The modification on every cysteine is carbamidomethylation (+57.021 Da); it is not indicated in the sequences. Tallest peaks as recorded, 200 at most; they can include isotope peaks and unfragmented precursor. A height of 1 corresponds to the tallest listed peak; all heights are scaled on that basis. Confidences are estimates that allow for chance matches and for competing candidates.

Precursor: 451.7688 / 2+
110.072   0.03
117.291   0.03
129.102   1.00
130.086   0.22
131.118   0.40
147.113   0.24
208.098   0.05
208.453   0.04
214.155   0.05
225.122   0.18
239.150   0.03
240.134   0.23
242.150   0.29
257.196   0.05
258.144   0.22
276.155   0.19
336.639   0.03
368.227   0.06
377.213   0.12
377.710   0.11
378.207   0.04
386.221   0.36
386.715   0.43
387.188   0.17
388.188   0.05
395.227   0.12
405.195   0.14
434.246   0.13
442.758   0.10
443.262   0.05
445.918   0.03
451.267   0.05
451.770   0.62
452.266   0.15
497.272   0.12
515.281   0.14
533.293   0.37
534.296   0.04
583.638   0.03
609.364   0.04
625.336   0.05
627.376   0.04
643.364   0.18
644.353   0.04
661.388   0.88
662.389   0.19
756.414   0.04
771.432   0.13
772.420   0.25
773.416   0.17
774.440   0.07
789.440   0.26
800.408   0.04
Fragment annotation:
147.113,y1
276.155,y2
405.195,y3
533.293,y4
661.388,y5
789.440,y6
395.227,y6 2+
242.150,b2
627.376,b5
129.102,y1-H2O
130.086,y1-NH3
258.144,y2-H2O
387.188,y3-H2O
515.281,y4-H2O
771.432,y6-H2O
772.420,y6-NH3
386.221,y6-H2O 2+
386.715,y6-NH3 2+
225.122,b2-NH3
214.155,a2
451.770,prec 2+
257.196,internal KK
388.188,y3-H2O 13C
534.296,y4 13C
662.389,y5 13C
Possible peptides: {"IQKKEEK": "99%"}
Mods: none | Elemental formula: C39H71N11O13 | Calculated monoisotopic mass: 901.5233 Da | Error: -0.3 ppm | Share of listed intensity explained: 73% | Bonds covered: 6 of 6 | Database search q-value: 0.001 | Protein match: Interleukin enhancer-binding factor 3 (ILF3, Q12906) | Location: 390-396

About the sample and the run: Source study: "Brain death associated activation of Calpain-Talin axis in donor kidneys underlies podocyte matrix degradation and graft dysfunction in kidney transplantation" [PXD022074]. The sample analysed here came from Homo sapiens. Sample conditions: run type: fraction series; material: kidney cortex biopsy, pooled; fraction: gel slice 09. Protease: trypsin. MS instrument: Q Exactive HF.